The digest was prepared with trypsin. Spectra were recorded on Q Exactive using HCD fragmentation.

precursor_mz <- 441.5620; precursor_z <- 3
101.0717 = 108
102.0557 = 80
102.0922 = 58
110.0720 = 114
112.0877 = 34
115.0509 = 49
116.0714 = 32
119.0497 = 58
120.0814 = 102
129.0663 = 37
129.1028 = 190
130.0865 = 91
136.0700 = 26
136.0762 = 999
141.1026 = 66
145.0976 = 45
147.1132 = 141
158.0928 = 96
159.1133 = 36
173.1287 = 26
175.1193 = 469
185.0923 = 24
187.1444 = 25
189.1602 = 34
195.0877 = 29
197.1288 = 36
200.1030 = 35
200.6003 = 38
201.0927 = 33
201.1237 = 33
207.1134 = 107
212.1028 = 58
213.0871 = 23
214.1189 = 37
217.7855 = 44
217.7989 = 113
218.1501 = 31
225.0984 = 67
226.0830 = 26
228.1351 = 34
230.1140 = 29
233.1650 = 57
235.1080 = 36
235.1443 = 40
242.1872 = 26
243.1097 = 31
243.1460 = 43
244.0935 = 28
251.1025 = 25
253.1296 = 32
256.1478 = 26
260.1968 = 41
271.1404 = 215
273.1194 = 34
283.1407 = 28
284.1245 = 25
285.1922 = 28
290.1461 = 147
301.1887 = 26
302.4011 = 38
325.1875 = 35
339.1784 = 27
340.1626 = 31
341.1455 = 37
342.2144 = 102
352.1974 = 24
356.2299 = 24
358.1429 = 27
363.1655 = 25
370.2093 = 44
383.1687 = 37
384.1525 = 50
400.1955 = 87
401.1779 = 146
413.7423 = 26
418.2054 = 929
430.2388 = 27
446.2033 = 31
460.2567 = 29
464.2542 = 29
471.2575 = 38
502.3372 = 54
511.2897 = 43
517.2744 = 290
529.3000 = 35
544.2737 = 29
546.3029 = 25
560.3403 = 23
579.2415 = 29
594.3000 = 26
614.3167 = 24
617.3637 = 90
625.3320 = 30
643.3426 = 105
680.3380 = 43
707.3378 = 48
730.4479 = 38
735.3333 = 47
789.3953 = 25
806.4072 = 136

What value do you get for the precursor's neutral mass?
1321.664 Da [(m/z − 1.00728) × 3].

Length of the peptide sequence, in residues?
It contains 10 residues.

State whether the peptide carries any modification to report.
Modified: yes (a diglycine remnant of ubiquitin on K2).

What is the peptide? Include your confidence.
- VK[GG]VSDYVQDR [0.99]

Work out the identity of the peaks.
ion	m/z
Imm-Q	101.07
Imm-R-NH3	112.09
Imm-Y	136.08
y1-NH3	158.09
y1	175.12
y3-H2O 2+	200.60
y3-NH3 2+	201.09
internal VQ	228.14
internal QD	244.09
b4-NH3 2+	256.15
y2-NH3	273.12
y2	290.15
b2-NH3	325.19
b2	342.21
y3-H2O	400.20
y3-NH3	401.18
y3	418.21
b4-NH3	511.29
y4	517.27
internal K[GG]VSD	544.27
b5-H2O	625.33
b5	643.34
y5	680.34
b6	806.41

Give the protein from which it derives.
tRNA (guanine-N(7)-)-methyltransferase (METTL1, Q9UBP6), residues 110 to 119.